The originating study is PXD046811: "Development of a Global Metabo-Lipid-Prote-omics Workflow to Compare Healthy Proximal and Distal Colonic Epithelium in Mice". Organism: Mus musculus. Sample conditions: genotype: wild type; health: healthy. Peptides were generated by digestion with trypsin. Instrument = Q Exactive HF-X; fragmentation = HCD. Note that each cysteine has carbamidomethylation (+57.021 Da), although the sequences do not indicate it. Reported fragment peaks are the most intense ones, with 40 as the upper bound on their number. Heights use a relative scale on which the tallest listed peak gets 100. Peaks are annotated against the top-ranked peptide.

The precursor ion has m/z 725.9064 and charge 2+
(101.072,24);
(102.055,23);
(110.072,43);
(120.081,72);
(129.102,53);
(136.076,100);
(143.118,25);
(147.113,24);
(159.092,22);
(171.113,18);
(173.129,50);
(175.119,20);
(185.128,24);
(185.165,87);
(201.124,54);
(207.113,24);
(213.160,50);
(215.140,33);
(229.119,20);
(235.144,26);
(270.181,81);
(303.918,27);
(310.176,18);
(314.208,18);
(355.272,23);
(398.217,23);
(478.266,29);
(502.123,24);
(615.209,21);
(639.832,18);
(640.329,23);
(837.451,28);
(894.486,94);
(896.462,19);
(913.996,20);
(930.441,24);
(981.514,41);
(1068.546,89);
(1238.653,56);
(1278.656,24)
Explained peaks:
120.081  F immonium
175.119  y1
185.165  a2
213.160  b2
270.181  b3
894.486  y8
981.514  y9
1068.546  y10
1238.653  y12
What it could be:
1) VLGLSSPFTLGGFR (prob. 90%)
Chemical formula: C68H107N17O18
Calculated mass: 1449.7980 Da
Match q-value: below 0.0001
Protein match: Biotin--protein ligase (Hlcs, Q920N2)
Location: 242-255
Organism: Mus musculus
Measured neutral mass: 1449.798 Da